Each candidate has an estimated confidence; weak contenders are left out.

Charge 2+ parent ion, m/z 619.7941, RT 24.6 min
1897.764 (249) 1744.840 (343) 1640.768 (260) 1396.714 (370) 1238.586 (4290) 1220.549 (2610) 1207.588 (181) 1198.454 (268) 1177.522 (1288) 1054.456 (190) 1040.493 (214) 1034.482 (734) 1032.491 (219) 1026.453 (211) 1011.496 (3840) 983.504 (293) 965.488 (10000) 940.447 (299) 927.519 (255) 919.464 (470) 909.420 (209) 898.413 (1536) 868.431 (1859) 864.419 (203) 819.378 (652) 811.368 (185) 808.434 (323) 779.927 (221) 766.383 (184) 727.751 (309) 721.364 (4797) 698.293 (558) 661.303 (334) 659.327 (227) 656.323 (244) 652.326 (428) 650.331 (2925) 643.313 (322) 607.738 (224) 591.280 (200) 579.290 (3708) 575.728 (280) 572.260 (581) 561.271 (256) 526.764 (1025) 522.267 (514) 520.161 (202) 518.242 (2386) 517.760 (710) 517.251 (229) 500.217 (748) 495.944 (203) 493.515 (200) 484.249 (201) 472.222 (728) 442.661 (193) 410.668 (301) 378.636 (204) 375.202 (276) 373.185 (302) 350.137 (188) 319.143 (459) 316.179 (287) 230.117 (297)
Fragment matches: {"375.20": "y3", "500.22": "b5-H2O", "517.76": "y10-H2O++", "518.24": "y10-NH3++", "522.27": "y4", "526.76": "y10++", "561.27": "y5-H2O", "579.29": "y5", "650.33": "y6", "721.36": "y7", "868.43": "y8", "965.49": "y9", "1238.59": "precursor"}
Proposed sequence: EGSPFAAGFAER
Probability correct: 0.99
Modifications: none
Precursor mass error: +0.7 ppm
Explained intensity: 59%
Bonds covered: 8 of 11
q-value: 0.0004
Neutral mass: 1237.574 Da
Residues the ladder does not order: E1-G2, A10-R12

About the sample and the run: The sample is from Phytophthora nicotianae. Conditions of this sample: material: zoospore flagella membrane fraction; time: zoospore stage; medium: V8 liquid medium, then 2% water agar for 7 days, zoospores released in water; extract: membrane-enriched (Mem-PER), SDS-PAGE gel band in-gel tryptic digest. The proteins had been digested by trypsin. Instrument for these spectra: timsTOF Pro.